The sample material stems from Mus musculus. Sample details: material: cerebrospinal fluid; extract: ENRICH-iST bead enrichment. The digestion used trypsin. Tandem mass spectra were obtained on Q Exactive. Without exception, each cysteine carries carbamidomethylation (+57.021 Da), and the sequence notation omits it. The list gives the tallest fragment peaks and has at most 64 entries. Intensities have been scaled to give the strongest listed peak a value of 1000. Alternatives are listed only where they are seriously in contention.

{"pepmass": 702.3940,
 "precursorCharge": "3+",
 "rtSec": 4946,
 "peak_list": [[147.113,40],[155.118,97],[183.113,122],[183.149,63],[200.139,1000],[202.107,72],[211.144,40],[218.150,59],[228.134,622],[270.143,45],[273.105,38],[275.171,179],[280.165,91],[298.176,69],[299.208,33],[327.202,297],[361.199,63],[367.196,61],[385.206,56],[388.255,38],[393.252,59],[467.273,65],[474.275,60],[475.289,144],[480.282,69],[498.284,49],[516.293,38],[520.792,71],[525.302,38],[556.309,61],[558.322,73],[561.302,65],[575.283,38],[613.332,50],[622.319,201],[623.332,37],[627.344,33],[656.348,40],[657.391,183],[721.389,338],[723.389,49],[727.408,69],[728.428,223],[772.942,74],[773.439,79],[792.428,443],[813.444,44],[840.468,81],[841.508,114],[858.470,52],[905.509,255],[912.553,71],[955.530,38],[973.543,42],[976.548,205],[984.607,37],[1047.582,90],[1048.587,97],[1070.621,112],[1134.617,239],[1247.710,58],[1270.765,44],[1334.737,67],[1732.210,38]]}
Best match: NIVFSPLSISAALAVM[+15.9949]SLGAK
Confidence in the match: confident, 99%
Modifications: oxidation on M16
Monoisotopic mass: 2104.1602 Da
Explained intensity: 79%
Bond coverage: 18 of 20
Source protein: Serine protease inhibitor A3N (Serpina3n, Q91WP6)
Position in protein: 70-90
Precursor neutral mass: 2104.160 Da
Peak assignments: 147.113 = y(1)+; 183.149 = int PL-CO; 200.139 = a(2)+; 211.144 = int PL; 218.150 = y(2)+; 228.134 = b(2)+; 275.171 = y(3)+; 280.165 = int SPL-H2O; 298.176 = int SPL; 299.208 = a(3)+; 327.202 = b(3)+; 361.199 = y(7)++; 385.206 = int SPLS; 388.255 = y(4)+; 474.275 = b(4)+; 475.289 = y(5)+; 558.322 = y(6)-CH4SO+; 561.302 = b(5)+; 622.319 = y(6)+; 657.391 = y(7)-CH4SO+; 721.389 = y(7)+; 728.428 = y(8)-CH4SO+; 772.942 = y(16)++; 773.439 = y(16)++ isotope; 792.428 = y(8)+; 841.508 = y(9)-CH4SO+; 858.470 = b(8)+; 905.509 = y(9)+; 912.553 = y(10)-CH4SO+; 976.548 = y(10)+; 1047.582 = y(11)+; 1048.587 = y(11)+ isotope; 1070.621 = y(12)-CH4SO+; 1134.617 = y(12)+; 1247.710 = y(13)+; 1334.737 = y(14)+